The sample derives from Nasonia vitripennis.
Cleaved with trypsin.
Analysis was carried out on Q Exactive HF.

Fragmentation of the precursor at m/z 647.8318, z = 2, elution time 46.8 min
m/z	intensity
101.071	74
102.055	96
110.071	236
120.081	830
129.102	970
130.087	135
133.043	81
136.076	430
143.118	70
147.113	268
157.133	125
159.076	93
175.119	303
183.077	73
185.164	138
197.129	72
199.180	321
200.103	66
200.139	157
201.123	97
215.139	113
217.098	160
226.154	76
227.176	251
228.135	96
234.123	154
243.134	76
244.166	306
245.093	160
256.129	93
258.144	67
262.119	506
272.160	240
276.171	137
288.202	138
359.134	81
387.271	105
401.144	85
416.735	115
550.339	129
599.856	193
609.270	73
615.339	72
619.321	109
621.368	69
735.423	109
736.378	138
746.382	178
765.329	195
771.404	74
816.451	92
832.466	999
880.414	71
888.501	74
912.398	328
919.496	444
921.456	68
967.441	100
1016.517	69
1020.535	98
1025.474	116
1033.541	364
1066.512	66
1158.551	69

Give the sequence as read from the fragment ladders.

The precursor appears at m/z 647.8318 with charge 2+; its neutral mass is 1293.649 Da.

y ions, from the C-terminus, starting at water plus a proton (19.018):
y1 175.119: +156.101 = R
y2 288.202: +113.083 = L/I
y3 387.271: +99.069 = V
y4 550.339: +163.068 = Y
y5 621.368: +71.029 = A
y6 735.423: +114.055 = N
y7 832.466: +97.043 = P
y8 919.496: +87.030 = S
y9 1033.541: +114.045 = N
From: last y ion; to: whole peptide (MH+); difference: 261.12 = a gap (could be F + N, in either order)

These steps get as far as <261.12>NSPNAYVLR, leaving the gaps open. I and L are not distinguished.

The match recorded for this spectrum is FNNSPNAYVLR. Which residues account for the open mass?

FN weighs 261.111, for the gap of 261.12.
Whole peptide: calculated 1293.647 Da, measured 1293.649.

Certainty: confident, 99%
Explained peaks: {"imm(F)": 120.081, "imm(Y)": 136.076, "y1": 175.119, "a2": 234.123, "b2-NH3": 245.093, "b2": 262.119, "y2": 288.202, "b3-NH3": 359.134, "y3": 387.271, "y7^2": 416.735, "y4": 550.339, "y5": 621.368, "y6": 735.423, "y7": 832.466, "y8": 919.496, "y9-NH3": 1016.517, "y9": 1033.541}